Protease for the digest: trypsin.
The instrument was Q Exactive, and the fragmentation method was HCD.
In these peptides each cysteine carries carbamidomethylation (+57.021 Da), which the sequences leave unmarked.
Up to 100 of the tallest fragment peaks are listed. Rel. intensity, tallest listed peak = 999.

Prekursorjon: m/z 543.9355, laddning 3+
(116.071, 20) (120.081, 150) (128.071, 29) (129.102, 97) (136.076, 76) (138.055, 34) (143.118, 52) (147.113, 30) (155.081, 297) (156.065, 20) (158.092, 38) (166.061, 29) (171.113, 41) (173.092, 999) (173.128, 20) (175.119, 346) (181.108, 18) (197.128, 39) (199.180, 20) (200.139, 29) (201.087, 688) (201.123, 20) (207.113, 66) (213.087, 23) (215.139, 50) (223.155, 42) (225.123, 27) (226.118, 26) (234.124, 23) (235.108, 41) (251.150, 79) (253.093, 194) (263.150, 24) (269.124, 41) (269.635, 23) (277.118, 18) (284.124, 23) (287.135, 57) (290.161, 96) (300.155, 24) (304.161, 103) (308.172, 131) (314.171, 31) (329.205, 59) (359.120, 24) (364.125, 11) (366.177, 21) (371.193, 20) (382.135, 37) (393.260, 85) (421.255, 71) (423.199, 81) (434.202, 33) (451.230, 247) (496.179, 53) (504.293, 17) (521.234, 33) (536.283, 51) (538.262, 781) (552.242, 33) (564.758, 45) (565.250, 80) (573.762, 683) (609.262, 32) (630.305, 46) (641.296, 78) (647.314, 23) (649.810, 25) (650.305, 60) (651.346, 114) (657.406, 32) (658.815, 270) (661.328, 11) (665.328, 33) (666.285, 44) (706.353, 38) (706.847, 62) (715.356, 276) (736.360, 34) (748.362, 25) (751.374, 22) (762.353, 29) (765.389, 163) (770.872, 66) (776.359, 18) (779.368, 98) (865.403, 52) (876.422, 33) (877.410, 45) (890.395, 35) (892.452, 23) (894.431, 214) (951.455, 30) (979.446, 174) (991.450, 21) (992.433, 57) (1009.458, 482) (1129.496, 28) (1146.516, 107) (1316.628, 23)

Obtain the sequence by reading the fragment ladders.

Neutral precursor mass: 1628.785 Da, from m/z 543.9355 at charge 3+.

y-ion series, C-terminus onward, starting at 19.018 (water plus a proton):
y1 175.119: +156.101 = R
y2 304.161: +129.042 = E
y3 451.230: +147.069 = F
y4 538.262: +87.032 = S
y5 651.346: +113.084 = L/I
y6 765.389: +114.043 = N
y7 894.431: +129.042 = E
y8 1009.458: +115.027 = D
y9 1146.516: +137.058 = H
y11 1316.628: +170.112 = possibly A + V, or G + L/I
What is left from the last y ion to MH+: 313.16 = an open gap

The b ions, taken from the N-terminus, build up from a proton (1.007):
b2 201.087: +200.080 = possibly A + E
b3 314.171: +113.084 = L/I
b4 371.193: +57.022 = G
b? 736.360: +365.167 = an open gap
b? 865.403: +129.043 = E
b? 979.446: +114.043 = N

Joining the ladders at b 371.193 and y 1146.516: 113.09 = L/I

The steps fix [200.080]LGLHDENLSFER, where a mass stands for residues that they leave open. L is written for L/I.

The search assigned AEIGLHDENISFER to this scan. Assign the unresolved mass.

AE accounts for the 200.080 gap (calc. 200.080).
Its calculated mass is 1628.779 Da, and the precursor gives 1628.785.

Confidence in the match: very strong, 99%
Peak assignments:
173.092 → a2
538.262 → y4
201.087 → b2
573.762 → y9²⁺
1009.458 → y8
175.119 → y1
715.356 → y12²⁺
658.815 → y11²⁺
451.230 → y3
894.431 → y7
253.093 → int(HD)
979.446 → b9
765.389 → y6
120.081 → F immonium
308.172 → int(GLH)
651.346 → y5
1146.516 → y9
304.161 → y2
423.199 → int(GLHD)
565.250 → y9-NH3²⁺
251.150 → int(LH)
421.255 → int(IGLH)
207.113 → int(SF-CO)
770.872 → y13-H2O²⁺
706.847 → y12-NH3²⁺
650.305 → y11-NH3²⁺
287.135 → y2-NH3
992.433 → y8-NH3
496.179 → int(HDEN)
865.403 → b8
143.118 → int(IG-CO)
630.305 → y10²⁺
877.410 → y7-NH3
564.758 → y9-H2O²⁺
223.155 → int(LH-CO)
235.108 → int(SF)
171.113 → int(IG)
706.353 → y12-H2O²⁺
158.092 → y1-NH3
382.135 → int(HDE)
736.360 → b7
521.234 → y4-NH3
434.202 → y3-NH3
876.422 → y7-H2O
314.171 → b3
951.455 → a9
1129.496 → y9-NH3
226.118 → y3²⁺
649.810 → y11-H2O²⁺
748.362 → y6-NH3
359.120 → int(DEN)
300.155 → int(EIG)
269.635 → y4²⁺
1316.628 → y11
366.177 → int(LHD)
991.450 → y8-H2O
173.128 → int(IS-CO)
201.123 → int(IS)
371.193 → b4
277.118 → int(FE)
364.125 → int(HDE-H2O)